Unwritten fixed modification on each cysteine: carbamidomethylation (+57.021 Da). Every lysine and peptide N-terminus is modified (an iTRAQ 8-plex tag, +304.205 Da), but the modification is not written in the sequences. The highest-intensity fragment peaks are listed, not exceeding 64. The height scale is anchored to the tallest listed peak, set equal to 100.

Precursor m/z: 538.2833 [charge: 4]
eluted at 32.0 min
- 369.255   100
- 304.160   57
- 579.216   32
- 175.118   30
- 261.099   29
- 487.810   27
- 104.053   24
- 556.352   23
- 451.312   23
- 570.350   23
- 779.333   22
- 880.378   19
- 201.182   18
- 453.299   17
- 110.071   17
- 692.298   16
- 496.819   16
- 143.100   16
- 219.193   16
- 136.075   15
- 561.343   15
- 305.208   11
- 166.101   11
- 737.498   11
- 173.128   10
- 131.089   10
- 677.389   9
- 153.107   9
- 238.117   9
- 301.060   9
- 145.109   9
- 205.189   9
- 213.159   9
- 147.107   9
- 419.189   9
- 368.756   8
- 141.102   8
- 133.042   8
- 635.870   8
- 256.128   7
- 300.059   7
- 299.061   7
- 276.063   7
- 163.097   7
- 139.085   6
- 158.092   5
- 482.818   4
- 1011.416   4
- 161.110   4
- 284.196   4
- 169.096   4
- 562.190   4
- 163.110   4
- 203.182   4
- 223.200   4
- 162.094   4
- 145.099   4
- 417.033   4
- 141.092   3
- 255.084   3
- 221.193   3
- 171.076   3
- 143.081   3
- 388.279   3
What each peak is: 104.053 = imm(M); 133.042 = imm(C(cam)); 141.102 = PA-CO internal; 158.092 = y1-NH3+; 169.096 = PA internal; 175.118 = y1+; 238.117 = PAS-H2O internal; 256.128 = PAS internal; 276.063 = CD internal; 304.160 = y2+; 305.208 = cleaved tag; 369.255 = b1++; 419.189 = y3+; 453.299 = b3++; 487.810 = b4-H2O++; 496.819 = b4++; 561.343 = b5-H2O++; 562.190 = y4-NH3+; 570.350 = b5++; 579.216 = y4+; 635.870 = b6++; 677.389 = b7-H2O++; 692.298 = y5+; 737.498 = b1+; 779.333 = y6+; 880.378 = y7+; 1011.416 = y8+
Putative peptide: KPASFMTSICDER (confidence 0.99)
Elemental formula: C78[13C]14H152N24[15N]2O28S2
Matched intensity: 60%
Bond coverage: 11 of 12
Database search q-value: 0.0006
Neutral mass: 2149.104 Da
Order not shown by the fragments: P2-A3

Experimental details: Protein cleavage by trypsin. Run on Q Exactive.